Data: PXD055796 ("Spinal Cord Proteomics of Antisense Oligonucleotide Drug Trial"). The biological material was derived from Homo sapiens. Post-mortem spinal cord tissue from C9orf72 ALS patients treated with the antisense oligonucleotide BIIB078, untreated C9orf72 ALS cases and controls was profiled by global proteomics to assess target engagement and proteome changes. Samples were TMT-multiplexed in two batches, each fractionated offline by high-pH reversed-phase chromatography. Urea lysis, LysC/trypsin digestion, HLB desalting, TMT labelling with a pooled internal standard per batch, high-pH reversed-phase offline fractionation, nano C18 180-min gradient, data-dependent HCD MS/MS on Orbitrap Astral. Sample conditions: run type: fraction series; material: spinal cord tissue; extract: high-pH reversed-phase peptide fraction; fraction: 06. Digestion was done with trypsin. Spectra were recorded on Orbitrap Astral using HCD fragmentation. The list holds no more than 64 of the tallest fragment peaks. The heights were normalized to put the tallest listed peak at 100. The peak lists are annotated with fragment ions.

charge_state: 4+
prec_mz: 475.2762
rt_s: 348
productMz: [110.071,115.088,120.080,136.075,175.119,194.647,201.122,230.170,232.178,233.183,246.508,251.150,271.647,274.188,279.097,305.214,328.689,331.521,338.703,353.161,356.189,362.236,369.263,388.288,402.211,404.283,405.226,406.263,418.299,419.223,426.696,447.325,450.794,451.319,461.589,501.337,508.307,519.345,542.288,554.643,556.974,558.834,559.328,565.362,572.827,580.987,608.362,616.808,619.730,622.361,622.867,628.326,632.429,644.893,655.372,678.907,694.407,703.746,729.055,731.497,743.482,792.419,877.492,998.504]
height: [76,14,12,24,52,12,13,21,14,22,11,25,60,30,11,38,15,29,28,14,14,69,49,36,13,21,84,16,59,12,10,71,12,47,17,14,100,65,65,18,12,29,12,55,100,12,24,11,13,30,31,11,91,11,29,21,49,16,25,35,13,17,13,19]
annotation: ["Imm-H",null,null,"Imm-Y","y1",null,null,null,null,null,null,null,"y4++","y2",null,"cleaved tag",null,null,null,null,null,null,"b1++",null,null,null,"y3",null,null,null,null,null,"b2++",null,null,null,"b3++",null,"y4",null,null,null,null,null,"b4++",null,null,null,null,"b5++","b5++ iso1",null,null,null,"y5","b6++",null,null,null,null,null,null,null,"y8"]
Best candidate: [+304.2071]-K[+304.2071]YDEVLHMVR
Confidence in the match: 0.99
Modified residues: a TMTpro tag on the N-terminus and a TMTpro tag on K1
Formula: C73[13C]14H142N18[15N]4O22S
Calculated monoisotopic mass: 1897.0741 Da
Mass error: +0.8 ppm
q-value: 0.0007
Measured neutral mass: 1897.076 Da
Order taken from the database: none